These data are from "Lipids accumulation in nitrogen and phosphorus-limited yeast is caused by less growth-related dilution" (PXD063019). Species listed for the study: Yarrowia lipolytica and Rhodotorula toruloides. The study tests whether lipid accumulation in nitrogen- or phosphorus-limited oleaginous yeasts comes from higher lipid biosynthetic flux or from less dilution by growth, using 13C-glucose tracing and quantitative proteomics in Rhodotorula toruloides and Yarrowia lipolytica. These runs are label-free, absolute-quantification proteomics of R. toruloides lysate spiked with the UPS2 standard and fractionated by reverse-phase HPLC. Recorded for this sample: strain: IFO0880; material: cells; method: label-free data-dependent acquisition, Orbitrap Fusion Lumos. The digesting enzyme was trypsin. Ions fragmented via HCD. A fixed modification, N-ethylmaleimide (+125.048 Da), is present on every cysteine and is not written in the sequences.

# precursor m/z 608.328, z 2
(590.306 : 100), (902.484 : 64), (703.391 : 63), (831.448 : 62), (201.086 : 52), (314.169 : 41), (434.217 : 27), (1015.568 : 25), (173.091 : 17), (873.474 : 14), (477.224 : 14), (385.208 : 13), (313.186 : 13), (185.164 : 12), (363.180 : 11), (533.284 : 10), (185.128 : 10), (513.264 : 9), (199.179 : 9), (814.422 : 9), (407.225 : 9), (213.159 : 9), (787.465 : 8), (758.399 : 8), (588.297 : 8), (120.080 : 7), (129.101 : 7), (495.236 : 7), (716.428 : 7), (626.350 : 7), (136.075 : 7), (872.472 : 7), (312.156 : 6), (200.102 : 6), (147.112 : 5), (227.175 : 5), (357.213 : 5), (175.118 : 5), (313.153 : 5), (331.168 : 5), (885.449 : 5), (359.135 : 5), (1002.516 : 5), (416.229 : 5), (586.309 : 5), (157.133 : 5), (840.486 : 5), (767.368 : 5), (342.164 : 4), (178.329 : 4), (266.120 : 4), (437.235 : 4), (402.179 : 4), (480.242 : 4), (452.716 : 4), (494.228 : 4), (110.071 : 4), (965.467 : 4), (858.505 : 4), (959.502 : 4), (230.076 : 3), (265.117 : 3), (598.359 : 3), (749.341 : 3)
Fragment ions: 157.133 = internal-LA-CO | 173.091 = a2+ | 175.118 = y1+ | 185.128 = internal-LA | 200.102 = internal-AQ | 201.086 = b2+ | 313.186 = internal-LAQ | 314.169 = b3+ | 357.213 = a4+ | 363.180 = y3+ | 385.208 = b4+ | 416.229 = y8++ | 434.217 = y4+ | 513.264 = b5+ | 533.284 = y5+ | 590.306 = y6+ | 626.350 = b6+ | 703.391 = y7+ | 814.422 = y8-NH3+ | 831.448 = y8+ | 902.484 = y9+ | 1015.568 = y10+
Peptide call: AELAQLGVAGMR (high)
Elemental formula: C51H90N16O16S
Calculated mass: 1214.6441 Da
Cleavages seen: 9 of 11
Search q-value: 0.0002
Observed mass: 1214.641 Da
Residues the ladder does not order: A1-E2, G10-M11